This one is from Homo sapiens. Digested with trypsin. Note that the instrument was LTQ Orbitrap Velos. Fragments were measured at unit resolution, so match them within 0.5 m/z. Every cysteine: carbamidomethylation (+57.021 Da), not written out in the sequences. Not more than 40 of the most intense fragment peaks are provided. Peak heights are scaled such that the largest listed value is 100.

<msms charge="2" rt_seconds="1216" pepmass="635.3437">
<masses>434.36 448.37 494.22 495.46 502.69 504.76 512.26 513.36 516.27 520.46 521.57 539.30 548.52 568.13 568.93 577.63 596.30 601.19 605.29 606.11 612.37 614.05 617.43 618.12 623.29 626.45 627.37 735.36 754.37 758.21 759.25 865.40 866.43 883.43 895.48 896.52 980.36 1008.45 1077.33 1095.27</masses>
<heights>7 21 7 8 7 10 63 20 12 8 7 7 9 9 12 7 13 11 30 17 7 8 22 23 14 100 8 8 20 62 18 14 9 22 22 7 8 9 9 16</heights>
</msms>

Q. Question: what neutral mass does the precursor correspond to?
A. By the relation M = (m/z − 1.00728) × 2, M is 1268.673 Da.

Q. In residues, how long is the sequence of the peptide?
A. 10 residues long.

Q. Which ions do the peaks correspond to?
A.
448.37  b7²⁺
494.22  y4-H2O
504.76  b8²⁺
512.26  y4
513.36  y4+i
516.27  b4
520.46  y8²⁺
612.37  b5-NH3
623.29  y5-H2O
626.45  precursor-H2O²⁺
754.37  y6
758.21  b6
759.25  b6+i
865.40  y7-H2O
883.43  y7
895.48  b7
896.52  b7+i
1008.45  b8

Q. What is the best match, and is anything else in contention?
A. VMREIEHLSR, 0.99

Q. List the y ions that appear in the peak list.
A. y4, y6, y7 and y8.

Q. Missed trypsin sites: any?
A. Total missed: 1 (after R3).